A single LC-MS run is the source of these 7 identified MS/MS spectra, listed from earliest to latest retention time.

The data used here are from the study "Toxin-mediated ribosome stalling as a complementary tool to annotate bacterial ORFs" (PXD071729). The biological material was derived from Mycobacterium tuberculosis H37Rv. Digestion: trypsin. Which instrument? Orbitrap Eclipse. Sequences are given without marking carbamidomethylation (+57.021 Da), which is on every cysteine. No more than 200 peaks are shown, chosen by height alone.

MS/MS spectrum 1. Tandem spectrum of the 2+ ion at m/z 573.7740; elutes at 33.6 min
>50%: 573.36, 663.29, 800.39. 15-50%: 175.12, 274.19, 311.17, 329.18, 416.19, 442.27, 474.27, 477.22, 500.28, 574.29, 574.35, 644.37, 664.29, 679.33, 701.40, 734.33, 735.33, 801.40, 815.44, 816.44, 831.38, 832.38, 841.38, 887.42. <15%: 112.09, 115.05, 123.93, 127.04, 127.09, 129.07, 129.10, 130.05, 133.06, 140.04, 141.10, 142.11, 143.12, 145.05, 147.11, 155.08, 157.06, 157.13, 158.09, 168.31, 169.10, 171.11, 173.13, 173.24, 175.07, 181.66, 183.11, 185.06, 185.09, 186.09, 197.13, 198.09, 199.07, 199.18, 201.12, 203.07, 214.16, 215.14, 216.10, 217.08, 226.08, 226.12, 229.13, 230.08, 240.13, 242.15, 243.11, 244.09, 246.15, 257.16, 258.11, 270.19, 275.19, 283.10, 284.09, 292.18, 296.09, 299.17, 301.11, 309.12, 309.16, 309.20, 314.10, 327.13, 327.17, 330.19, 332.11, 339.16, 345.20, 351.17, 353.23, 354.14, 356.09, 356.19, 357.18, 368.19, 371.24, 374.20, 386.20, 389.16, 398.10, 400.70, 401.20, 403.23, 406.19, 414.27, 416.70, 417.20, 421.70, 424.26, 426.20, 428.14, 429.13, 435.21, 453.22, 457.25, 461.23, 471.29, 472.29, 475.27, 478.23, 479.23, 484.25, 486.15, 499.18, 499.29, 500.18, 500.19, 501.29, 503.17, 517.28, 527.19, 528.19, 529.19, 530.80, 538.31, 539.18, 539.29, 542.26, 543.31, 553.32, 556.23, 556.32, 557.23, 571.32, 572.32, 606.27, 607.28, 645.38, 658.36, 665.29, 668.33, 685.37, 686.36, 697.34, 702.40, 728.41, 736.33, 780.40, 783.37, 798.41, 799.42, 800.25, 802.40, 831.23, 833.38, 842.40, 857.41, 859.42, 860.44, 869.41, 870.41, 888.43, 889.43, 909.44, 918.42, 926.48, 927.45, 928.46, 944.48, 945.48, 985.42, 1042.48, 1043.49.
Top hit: DSENGAVAEVR
Est. probability: 99%
Share of listed intensity explained: 23%
Bond coverage: 8 of 10
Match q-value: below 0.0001
Species: Mycobacterium tuberculosis
Assigned peaks: 175.12 is y(1) | 274.19 is y(2) | 403.23 is y(3) | 474.27 is y(4) | 644.37 is y(6) | 701.40 is y(7) | 815.44 is y(8) | 944.48 is y(9) | 203.07 is b(2) | 332.11 is b(3) | 503.17 is b(5) | 158.09 is y(1)-17 | 257.16 is y(2)-17 | 386.20 is y(3)-17 | 798.41 is y(8)-17 | 927.45 is y(9)-17 | 185.06 is b(2)-18 | 314.10 is b(3)-18 | 428.14 is b(4)-18 | 429.13 is b(4)-17 | 486.15 is b(5)-17 | 175.07 is a(2) | 242.15 is int. AVA | 243.11 is int. NGA | 283.10 is int. ENG-18 | 299.17 is int. GAVA | 301.11 is int. ENG | 112.09 is Imm-R-17 | 275.19 is y(2) iso1 | 475.27 is y(4) iso1 | 645.38 is y(6) iso1 | 702.40 is y(7) iso1 | 799.42 is y(8)-17 iso1 | 816.44 is y(8) iso1 | 928.46 is y(9)-17 iso1

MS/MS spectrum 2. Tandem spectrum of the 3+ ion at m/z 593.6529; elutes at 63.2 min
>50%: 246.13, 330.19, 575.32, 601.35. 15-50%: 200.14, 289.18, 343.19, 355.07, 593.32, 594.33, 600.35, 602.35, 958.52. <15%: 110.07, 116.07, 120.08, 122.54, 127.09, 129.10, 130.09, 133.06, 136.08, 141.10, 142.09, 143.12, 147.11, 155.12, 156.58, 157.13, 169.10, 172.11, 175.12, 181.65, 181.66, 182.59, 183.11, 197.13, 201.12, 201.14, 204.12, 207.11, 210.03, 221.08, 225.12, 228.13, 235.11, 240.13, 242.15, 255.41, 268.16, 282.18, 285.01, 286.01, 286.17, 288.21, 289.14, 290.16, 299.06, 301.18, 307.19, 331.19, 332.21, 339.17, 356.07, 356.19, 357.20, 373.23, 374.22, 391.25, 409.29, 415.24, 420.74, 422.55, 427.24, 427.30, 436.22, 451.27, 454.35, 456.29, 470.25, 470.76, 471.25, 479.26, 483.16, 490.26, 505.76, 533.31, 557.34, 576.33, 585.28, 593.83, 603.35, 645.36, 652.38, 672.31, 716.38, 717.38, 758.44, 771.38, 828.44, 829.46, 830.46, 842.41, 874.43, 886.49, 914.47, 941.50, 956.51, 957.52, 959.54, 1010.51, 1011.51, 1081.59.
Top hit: IPAVSTTVPAAVSDGHTR
Est. probability: 90%
Share of listed intensity explained: 8%
Bond coverage: 8 of 17
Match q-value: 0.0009
Species: Mycobacterium tuberculosis
Assigned peaks: 175.12 is y(1) | 470.25 is y(4) | 585.28 is y(5) | 672.31 is y(6) | 771.38 is y(7) | 842.41 is y(8) | 1010.51 is y(10) | 505.76 is y(10)^2+ | 282.18 is b(3) | 652.38 is b(7)-18 | 110.07 is Imm-H | 471.25 is y(4) iso1 | 1011.51 is y(10) iso1

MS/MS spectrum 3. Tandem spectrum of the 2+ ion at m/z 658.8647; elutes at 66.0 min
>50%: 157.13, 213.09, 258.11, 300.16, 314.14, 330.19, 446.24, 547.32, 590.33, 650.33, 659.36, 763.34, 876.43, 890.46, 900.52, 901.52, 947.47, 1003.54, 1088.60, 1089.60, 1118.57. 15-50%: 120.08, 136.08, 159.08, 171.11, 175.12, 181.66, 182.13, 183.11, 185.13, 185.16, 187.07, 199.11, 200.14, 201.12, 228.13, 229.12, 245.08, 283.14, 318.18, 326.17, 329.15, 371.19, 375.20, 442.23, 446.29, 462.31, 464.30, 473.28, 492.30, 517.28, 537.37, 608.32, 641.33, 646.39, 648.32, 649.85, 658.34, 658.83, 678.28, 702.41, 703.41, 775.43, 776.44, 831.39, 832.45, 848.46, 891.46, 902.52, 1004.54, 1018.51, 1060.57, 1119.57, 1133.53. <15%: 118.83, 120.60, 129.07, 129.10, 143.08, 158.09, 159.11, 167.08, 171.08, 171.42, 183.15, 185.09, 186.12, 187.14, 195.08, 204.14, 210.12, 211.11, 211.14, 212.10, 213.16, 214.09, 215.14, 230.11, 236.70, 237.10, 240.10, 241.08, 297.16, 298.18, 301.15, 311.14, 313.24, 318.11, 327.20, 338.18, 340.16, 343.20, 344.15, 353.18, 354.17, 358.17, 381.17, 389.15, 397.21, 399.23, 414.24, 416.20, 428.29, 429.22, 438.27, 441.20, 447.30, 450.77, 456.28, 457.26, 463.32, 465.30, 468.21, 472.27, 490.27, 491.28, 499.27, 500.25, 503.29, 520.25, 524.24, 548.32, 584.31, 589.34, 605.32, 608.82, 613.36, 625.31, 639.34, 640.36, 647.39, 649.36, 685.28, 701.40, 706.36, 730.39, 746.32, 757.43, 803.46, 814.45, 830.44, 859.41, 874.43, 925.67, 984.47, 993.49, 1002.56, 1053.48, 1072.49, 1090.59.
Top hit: QKLDEISTNIR
Est. probability: 90%
Share of listed intensity explained: 9%
Bond coverage: 7 of 10
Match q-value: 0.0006
Species: Mycobacterium tuberculosis
Assigned peaks: 175.12 is y(1) | 503.29 is y(4) | 590.33 is y(5) | 703.41 is y(6) | 832.45 is y(7) | 947.47 is y(8) | 1060.57 is y(9) | 814.45 is b(7) | 158.09 is y(1)-17 | 343.20 is y(6)-18^2+ | 649.85 is precursor-18^2+
Further peaks fit a co-eluting peptide: ALDAAIDMAAGNGK (2+, m/z 659.33): 185.13 is b(2) | 204.14 is y(2) | 300.16 is b(3) | 318.18 is y(3) | 371.19 is b(4) | 375.20 is y(4) | 442.23 is b(5) | 446.24 is y(5) | 517.28 is y(6) | 648.32 is y(7) | 763.34 is y(8) | 876.43 is y(9) | 1133.53 is y(12)

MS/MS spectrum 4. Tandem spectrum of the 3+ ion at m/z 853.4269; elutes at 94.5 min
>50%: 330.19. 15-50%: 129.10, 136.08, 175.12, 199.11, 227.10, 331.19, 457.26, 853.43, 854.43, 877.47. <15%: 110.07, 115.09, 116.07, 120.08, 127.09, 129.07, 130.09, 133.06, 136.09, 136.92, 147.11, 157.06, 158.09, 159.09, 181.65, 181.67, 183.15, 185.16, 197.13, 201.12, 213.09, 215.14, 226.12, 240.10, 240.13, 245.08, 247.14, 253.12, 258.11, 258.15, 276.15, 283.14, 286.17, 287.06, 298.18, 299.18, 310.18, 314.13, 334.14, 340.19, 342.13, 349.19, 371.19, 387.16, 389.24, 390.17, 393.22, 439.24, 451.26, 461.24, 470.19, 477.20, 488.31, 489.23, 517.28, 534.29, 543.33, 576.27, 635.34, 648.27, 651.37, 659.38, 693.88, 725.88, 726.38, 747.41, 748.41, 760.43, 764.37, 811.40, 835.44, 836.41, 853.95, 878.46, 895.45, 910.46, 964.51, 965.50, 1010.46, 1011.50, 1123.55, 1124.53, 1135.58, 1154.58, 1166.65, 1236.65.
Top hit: KTYPLSYGPQSDGSLSPEYVIEK
Est. probability: 90%
Share of listed intensity explained: 23%
Bond coverage: 10 of 22
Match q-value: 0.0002
Species: Mycobacterium tuberculosis
Assigned peaks: 147.11 is y(1) | 276.15 is y(2) | 389.24 is y(3) | 488.31 is y(4) | 651.37 is y(5) | 877.47 is y(7) | 439.24 is y(7)^2+ | 964.51 is y(8) | 393.22 is b(3) | 910.46 is b(8) | 1135.58 is b(10) | 129.10 is y(1)-18 | 130.09 is y(1)-17 | 258.15 is y(2)-18 | 835.44 is b(7)-18 | 836.41 is b(7)-17 | 853.43 is precursor^3+ | 136.08 is Imm-Y | 878.46 is y(7) iso1

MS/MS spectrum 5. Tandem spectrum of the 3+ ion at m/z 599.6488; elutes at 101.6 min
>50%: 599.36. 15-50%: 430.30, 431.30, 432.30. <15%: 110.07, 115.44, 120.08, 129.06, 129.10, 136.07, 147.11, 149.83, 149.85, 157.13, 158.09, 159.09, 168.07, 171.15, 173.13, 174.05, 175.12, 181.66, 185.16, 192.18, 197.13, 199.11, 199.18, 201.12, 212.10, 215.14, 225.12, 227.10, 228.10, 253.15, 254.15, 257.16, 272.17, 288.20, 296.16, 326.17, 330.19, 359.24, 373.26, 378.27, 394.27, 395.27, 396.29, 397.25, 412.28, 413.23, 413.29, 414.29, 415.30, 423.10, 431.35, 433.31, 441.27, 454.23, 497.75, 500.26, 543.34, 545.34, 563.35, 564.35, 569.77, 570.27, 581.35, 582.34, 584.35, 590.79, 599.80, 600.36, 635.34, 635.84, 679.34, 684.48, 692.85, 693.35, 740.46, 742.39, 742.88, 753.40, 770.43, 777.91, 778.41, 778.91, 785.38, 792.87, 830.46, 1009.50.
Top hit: EIAVDLRDDWPQALR
Est. probability: 90%
Share of listed intensity explained: 4%
Bond coverage: 9 of 14
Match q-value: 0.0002
Species: Mycobacterium tuberculosis
Assigned peaks: 175.12 is y(1) | 288.20 is y(2) | 359.24 is y(3) | 584.35 is y(5) | 770.43 is y(6) | 635.34 is y(10)^2+ | 692.85 is y(11)^2+ | 742.39 is y(12)^2+ | 777.91 is y(13)^2+ | 158.09 is y(1)-17 | 753.40 is y(6)-17 | 225.12 is b(2)-18 | 296.16 is b(3)-18 | 1009.50 is b(9)-18 | 215.14 is a(2) | 159.09 is Imm-W | 635.84 is y(10)^2+ iso1 | 693.35 is y(11)^2+ iso1 | 778.41 is y(13)^2+ iso1 | 778.91 is y(13)^2+ iso2

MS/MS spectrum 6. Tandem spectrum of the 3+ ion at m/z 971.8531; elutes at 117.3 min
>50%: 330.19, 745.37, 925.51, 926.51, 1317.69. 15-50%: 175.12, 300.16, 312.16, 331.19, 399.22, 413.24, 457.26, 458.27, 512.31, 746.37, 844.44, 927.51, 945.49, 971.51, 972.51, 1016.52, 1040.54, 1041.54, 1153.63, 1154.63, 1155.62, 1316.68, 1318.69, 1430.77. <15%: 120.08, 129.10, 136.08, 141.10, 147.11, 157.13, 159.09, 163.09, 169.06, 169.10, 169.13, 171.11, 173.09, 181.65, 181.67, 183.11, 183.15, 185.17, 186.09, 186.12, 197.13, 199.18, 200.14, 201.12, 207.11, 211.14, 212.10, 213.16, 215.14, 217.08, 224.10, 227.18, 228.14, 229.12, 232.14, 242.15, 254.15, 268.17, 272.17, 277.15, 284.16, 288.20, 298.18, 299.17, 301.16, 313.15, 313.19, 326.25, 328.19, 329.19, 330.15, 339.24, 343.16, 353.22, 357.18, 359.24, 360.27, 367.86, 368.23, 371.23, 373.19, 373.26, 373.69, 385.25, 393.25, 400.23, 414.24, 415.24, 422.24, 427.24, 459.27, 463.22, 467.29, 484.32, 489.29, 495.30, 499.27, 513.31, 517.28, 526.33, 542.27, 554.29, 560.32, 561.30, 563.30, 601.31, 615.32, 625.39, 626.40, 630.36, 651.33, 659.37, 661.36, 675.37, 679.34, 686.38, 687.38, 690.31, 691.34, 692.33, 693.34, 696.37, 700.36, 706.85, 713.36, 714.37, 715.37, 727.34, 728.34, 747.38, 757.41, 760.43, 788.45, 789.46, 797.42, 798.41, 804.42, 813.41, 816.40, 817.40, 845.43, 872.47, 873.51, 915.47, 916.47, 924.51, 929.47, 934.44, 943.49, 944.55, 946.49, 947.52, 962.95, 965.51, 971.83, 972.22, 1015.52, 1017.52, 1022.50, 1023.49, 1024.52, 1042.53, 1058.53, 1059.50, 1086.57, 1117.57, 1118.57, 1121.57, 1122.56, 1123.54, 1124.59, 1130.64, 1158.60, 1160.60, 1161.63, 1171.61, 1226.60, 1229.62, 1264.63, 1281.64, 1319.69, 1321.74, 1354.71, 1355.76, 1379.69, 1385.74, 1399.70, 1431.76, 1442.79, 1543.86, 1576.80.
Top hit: GQLGSVTAPLISLTPVDFTATVPCDVVR
Est. probability: 90%
Share of listed intensity explained: 17%
Bond coverage: 13 of 27
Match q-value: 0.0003
Species: Mycobacterium tuberculosis
Assigned peaks: 175.12 is y(1) | 373.26 is y(3) | 745.37 is y(6) | 373.19 is y(6)^2+ | 844.44 is y(7) | 945.49 is y(8) | 1016.52 is y(9) | 1117.57 is y(10) | 1264.63 is y(11) | 1379.69 is y(12) | 186.09 is b(2) | 299.17 is b(3) | 714.37 is b(8) | 924.51 is b(10) | 728.34 is y(6)-17 | 169.06 is b(2)-17 | 696.37 is b(8)-18 | 1321.74 is b(14)-17 | 120.08 is Imm-F | 715.37 is b(8) iso1 | 746.37 is y(6) iso1 | 747.38 is y(6) iso2 | 845.43 is y(7) iso1 | 946.49 is y(8) iso1 | 1017.52 is y(9) iso1 | 1118.57 is y(10) iso1
Further peaks fit a co-eluting peptide: ADLVLLYIDPAALDSPVR (2+, m/z 971.04): 300.16 is b(3) | 399.22 is b(4) | 458.27 is y(4) | 512.31 is b(5) | 625.39 is b(6) | 686.38 is y(6) | 788.45 is b(7) | 925.51 is y(9) | 1040.54 is y(10) | 1153.63 is y(11) | 1316.68 is y(12)

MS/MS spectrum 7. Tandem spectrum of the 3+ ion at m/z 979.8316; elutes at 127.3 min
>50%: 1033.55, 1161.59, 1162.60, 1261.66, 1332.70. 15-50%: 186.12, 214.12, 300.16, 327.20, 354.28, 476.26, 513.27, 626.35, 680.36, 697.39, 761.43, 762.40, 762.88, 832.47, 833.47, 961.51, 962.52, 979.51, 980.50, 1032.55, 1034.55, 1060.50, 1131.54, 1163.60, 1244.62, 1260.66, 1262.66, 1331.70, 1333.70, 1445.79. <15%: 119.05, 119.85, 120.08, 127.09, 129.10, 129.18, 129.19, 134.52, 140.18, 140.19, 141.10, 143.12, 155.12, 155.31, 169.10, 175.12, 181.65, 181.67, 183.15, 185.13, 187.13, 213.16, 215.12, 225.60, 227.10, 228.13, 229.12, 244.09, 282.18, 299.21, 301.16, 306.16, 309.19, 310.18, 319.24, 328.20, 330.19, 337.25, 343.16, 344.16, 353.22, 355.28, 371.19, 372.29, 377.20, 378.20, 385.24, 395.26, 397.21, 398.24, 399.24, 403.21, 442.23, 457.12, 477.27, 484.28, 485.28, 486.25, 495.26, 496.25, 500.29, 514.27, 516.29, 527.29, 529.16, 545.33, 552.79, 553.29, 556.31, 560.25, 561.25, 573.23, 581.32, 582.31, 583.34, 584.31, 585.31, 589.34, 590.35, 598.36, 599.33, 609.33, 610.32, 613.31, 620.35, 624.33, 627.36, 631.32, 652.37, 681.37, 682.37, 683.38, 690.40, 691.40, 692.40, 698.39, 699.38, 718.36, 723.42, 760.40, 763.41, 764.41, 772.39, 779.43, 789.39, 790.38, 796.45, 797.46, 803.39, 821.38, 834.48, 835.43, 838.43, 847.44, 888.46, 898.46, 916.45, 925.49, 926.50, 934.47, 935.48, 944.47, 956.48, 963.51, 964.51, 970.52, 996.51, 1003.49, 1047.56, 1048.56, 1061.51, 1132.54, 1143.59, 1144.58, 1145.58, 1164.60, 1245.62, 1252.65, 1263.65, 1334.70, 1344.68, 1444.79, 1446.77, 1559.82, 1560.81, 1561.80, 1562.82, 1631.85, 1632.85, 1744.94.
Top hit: CPLTSYVLIGFSQGAVIAGDVASDIGNGR
Est. probability: 90%
Share of listed intensity explained: 12%
Bond coverage: 14 of 28
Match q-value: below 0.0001
Species: Mycobacterium tuberculosis
Assigned peaks: 175.12 is y(1) | 403.21 is y(4) | 516.29 is y(5) | 631.32 is y(6) | 718.36 is y(7) | 789.39 is y(8) | 888.46 is y(9) | 1003.49 is y(10) | 1060.50 is y(11) | 1131.54 is y(12) | 1244.62 is y(13) | 821.38 is b(7) | 934.47 is b(8) | 1047.56 is b(9) | 613.31 is y(6)-18 | 835.43 is y(18)-17^2+ | 1331.70 is y(27)-18^2+ | 803.39 is b(7)-18 | 916.45 is b(8)-18 | 120.08 is Imm-F | 1048.56 is b(9) iso1 | 1061.51 is y(11) iso1 | 1132.54 is y(12) iso1 | 1245.62 is y(13) iso1
Further peaks fit a co-eluting peptide: NVLADLAVEAEAATIVAMR (2+, m/z 979.02): 214.12 is b(2) | 306.16 is y(2) | 327.20 is b(3) | 377.20 is y(3) | 398.24 is b(4) | 476.26 is y(4) | 513.27 is b(5) | 690.40 is y(6) | 697.39 is b(7) | 761.43 is y(7) | 832.47 is y(8) | 925.49 is b(9) | 1032.55 is y(10) | 1161.59 is y(11) | 1260.66 is y(12) | 1444.79 is y(14) | 1559.82 is y(15)